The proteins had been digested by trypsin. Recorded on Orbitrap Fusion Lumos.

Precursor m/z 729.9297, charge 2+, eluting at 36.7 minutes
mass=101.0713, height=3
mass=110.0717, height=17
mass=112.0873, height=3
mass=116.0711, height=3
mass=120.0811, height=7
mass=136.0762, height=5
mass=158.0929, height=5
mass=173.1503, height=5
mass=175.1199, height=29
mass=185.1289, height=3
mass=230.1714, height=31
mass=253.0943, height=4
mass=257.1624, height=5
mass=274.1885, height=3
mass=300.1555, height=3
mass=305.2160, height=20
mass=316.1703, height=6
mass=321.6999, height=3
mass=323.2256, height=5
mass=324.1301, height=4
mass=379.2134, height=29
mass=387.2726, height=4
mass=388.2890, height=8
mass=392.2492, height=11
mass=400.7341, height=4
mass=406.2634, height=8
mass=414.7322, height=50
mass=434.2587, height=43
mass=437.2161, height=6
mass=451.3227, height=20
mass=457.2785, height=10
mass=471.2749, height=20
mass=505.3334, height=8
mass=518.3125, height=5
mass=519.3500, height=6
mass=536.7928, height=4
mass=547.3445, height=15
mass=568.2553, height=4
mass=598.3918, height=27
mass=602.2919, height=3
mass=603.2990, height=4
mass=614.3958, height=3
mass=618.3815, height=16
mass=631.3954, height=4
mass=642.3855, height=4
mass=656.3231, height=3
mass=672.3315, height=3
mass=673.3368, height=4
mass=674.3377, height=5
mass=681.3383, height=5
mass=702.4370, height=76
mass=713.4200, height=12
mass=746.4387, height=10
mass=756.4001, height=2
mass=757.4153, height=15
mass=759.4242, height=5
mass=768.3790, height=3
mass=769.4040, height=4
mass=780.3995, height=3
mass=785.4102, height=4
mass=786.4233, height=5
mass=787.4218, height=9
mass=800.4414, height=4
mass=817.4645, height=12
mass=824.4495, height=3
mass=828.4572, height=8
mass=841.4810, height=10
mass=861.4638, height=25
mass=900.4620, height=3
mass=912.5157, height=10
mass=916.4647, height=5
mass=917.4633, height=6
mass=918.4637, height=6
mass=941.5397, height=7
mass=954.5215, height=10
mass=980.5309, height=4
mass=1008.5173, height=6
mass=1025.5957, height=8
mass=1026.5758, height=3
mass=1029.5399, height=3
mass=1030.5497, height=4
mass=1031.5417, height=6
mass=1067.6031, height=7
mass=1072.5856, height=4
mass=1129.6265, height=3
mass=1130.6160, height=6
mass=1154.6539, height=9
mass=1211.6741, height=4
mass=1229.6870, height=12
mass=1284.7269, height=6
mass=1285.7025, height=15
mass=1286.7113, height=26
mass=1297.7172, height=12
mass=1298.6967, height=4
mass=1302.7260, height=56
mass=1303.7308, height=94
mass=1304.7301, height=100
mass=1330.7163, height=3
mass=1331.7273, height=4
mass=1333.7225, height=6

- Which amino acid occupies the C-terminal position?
  R, that is, arginine.

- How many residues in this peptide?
  Number of residues: 10.

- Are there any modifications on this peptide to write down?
  Yes. The peptide carries the following: a TMTpro tag on the N-terminus.

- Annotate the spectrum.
  175.12 is y1 | 274.19 is y2 | 387.27 is y3 | 518.31 is y4 | 631.40 is y5 | 702.44 is y6 | 817.46 is y7 | 954.52 is y8 | 1067.60 is y9 | 392.25 is b1 | 505.33 is b2 | 642.39 is b3 | 757.42 is b4 | 828.46 is b5 | 414.73 is b5²⁺ | 941.54 is b6 | 471.27 is b6²⁺ | 1072.59 is b7 | 536.79 is b7²⁺ | 1284.73 is b9 | 158.09 is y1-NH3 | 257.16 is y2-NH3 | 800.44 is y7-NH3 | 614.40 is a3 | 300.16 is int(DAI) | 316.17 is int(AIM) | 324.13 is int(HDA) | 437.22 is int(LHDA) | 110.07 is immonium H | 112.09 is immonium R-NH3 | 305.22 is tag ion

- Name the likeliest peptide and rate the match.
  [TMTpro]-SLHDAIMIVR 0.99
Likely co-fragmented peptide: [TMTpro]-EIAQDFK[TMTpro] [z=2] - 451.32 is y1 | 547.34 is b2 | 598.39 is y2 | 618.38 is b3 | 713.42 is y3 | 746.44 is b4 | 841.48 is y4 | 861.46 is b5 | 912.52 is y5 | 1025.60 is y6